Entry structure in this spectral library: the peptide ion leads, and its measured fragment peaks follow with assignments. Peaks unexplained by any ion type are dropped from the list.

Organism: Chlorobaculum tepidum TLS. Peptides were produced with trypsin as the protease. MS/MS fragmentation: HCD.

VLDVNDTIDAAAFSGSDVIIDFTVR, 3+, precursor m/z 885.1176
* 185.165;31 = a2
* 187.071;13 = int. DA
* 197.128;10 = int. TI-H2O
* 199.181;15 = int. II-CO
* 201.123;20 = int. TV
* 213.160;25 = b2
* 215.138;12 = int. TI
* 227.175;11 = int. II
* 229.118;11 = int. LD
* 274.187;12 = y2
* 328.186;34 = b3
* 329.145;15 = int. DVN
* 347.119;23 = int. SGSD
* 375.235;12 = y3
* 522.303;97 = y4
* 637.329;49 = y5
* 739.361;11 = b7-H2O
* 750.414;80 = y6
* 757.370;10 = b7
* 863.498;100 = y7
* 962.566;46 = y8
* 985.483;23 = b9
* 1038.511;10 = b10-H2O
* 1056.519;21 = b10
* 1077.595;31 = y9
* 1164.623;27 = y10
* 1221.646;60 = y11
* 1290.671;10 = y12-H2O
* 1308.678;63 = y12
* 1455.748;24 = y13
* 1456.751;25 = y13+i
* 1526.784;11 = y14
* 1527.789;11 = y14+i
ID confidence: 99%